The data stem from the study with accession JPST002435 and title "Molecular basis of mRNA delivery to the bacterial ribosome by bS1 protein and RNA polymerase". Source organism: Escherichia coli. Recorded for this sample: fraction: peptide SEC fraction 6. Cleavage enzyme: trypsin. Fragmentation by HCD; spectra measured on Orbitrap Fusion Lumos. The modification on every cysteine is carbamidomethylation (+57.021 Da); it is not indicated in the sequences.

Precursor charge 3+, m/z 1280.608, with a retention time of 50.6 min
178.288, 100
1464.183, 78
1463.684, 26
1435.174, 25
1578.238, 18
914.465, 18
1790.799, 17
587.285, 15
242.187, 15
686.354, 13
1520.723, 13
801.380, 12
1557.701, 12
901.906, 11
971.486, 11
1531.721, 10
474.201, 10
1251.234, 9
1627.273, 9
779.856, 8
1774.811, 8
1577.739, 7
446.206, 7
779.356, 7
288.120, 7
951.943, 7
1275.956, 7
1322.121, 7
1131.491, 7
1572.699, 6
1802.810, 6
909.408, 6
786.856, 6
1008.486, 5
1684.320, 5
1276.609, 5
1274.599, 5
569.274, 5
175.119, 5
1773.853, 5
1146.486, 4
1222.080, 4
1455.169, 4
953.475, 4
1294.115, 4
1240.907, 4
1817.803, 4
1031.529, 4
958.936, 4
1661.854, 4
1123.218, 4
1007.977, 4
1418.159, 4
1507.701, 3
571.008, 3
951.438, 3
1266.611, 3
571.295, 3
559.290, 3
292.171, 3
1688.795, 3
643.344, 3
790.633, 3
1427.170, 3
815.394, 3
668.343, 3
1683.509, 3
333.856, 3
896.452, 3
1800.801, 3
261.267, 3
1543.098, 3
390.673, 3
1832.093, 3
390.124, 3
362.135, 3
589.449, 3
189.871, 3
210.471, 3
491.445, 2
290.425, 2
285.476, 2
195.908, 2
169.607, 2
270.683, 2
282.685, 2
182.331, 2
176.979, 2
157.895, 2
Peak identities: y1 = 175.12, b3 = 288.12, a4 = 446.21, b4 = 474.20, a5 = 559.29, b5-H2O = 569.27, y5 = 571.30, b5 = 587.29, b6-H2O = 668.34, b6 = 686.35, y14++ = 779.36, y14++ isotope = 779.86, b7 = 801.38, b8-H2O = 896.45, y17++ = 901.91, b8 = 914.47, y18++ = 951.44, y18++ isotope = 951.94, b9-H2O = 953.48, b9 = 971.49, y19++ = 1007.98, y19++ isotope = 1008.49, y10 = 1131.49, p-H2O+++ = 1274.60, y27++ = 1322.12, y29++ = 1435.17, y30-NH3++ = 1455.17, y30++ = 1463.68, y30++ isotope = 1464.18, y14 = 1557.70, y32++ = 1577.74, y32++ isotope = 1578.24, y33++ = 1627.27, y17 = 1802.81
Sequence: TADWIVDLGPEGGSGGGE[Methyl]ILVSGTPETVAECEASHTAR
Confidence: long shot, 30%
Close rivals: none in contention
Precursor neutral mass: 3838.802 Da